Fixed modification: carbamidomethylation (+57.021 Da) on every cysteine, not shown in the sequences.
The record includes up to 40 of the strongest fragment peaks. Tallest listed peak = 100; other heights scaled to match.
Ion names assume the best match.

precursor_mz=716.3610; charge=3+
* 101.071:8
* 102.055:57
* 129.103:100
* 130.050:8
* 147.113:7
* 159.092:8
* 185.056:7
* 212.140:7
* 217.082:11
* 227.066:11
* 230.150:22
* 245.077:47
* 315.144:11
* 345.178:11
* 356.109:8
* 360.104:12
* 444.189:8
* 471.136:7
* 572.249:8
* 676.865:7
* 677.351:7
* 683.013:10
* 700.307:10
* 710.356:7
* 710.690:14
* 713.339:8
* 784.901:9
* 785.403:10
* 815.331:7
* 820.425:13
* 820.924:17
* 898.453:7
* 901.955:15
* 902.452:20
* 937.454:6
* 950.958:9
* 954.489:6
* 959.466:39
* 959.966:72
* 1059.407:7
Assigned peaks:
y(1) +K: 147.11
y(8): 954.49
y(12)^2: 676.87
y(14)^2 +TD: 784.90
y(15)^2 +A: 820.43
y(16)^2 +Y: 901.96
y(17)^2 +D: 959.47
b(2) +TK: 230.15
b(3) +D: 345.18
y(1)-18: 129.10
y(17)-17^2: 950.96
b(2)-18: 212.14
precursor-18^3: 710.36
precursor-17^3: 710.69
imm. Q: 101.07
y(14)^2+i: 785.40
y(15)^2+i: 820.92
y(16)^2+i: 902.45
y(17)^2+i: 959.97
Plausible peptides:
* TKDYATDAAQKTKDYATQK	fairly high
Intensity explained: 60%
Observed mass: 2146.061 Da

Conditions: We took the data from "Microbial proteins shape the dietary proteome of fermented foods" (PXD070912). Recorded for this sample: material: tempeh; extract: SDS lysate, S-Trap tryptic peptides. Enzymatic digestion was performed using trypsin. The instrument in this experiment was Orbitrap Exploris 480; ions were fragmented by HCD.